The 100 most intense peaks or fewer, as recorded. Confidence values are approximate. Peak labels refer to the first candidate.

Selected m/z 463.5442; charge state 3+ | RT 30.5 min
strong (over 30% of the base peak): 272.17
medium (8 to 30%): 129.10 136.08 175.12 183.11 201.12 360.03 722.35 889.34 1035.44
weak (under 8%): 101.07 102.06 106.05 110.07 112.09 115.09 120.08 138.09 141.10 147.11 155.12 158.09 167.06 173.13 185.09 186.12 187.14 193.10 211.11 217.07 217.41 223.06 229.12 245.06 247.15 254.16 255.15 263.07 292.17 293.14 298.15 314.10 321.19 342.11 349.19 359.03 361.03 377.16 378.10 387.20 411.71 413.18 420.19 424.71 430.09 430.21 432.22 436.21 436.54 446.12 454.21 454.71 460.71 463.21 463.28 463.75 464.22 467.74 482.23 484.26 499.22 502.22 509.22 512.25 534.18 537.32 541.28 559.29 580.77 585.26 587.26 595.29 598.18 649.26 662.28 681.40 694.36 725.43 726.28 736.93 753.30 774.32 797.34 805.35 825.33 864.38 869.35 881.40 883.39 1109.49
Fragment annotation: 175.12 = y1 +R, 272.17 = y2 +P, 387.20 = y3 +D, 649.26 = y5 +M[Oxidation]D, 869.35 = y7 +GY, 499.22 = y8(2+) +K, 229.12 = b2 +EV, 158.09 = y1-NH3, 254.16 = y2-H2O, 255.15 = y2-NH3, 585.26 = y5-CH4SO, 805.35 = y7-CH4SO, 211.11 = b2-H2O, 559.29 = b5-H2O, 722.35 = b6-H2O, 102.06 = a1, 201.12 = a2, 186.12 = KG internal, 263.07 = M[Oxidation]D internal, 292.17 = YK internal, 349.19 = YKG internal, 378.10 = M[Oxidation]DD internal, 512.25 = YKGY internal, 112.09 = imm(R-NH3), 136.08 = imm(Y)
Assignment: EVYKGYM[Oxidation]DDPR
Confidence: 99%
Modified residues: oxidation on M7; Molecular formula: C60H89N15O21S; Calculated monoisotopic mass: 1387.6078 Da; Precursor error: +2.1 ppm; Share of listed intensity explained: 50%; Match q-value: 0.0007; From protein: Transient receptor potential cation channel subfamily M member 2 (TRPM2, O94759); Neutral mass: 1387.611 Da

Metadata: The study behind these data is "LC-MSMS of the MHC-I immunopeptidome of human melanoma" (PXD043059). Species sampled: Homo sapiens. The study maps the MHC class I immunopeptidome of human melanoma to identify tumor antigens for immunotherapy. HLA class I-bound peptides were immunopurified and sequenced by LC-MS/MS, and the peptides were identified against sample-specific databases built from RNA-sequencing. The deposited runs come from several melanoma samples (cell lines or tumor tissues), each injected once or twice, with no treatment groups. Sample conditions: extract: MHC class I immunoprecipitated peptides. The peptides went into the measurement without being digested by a protease. Run on orbitrap.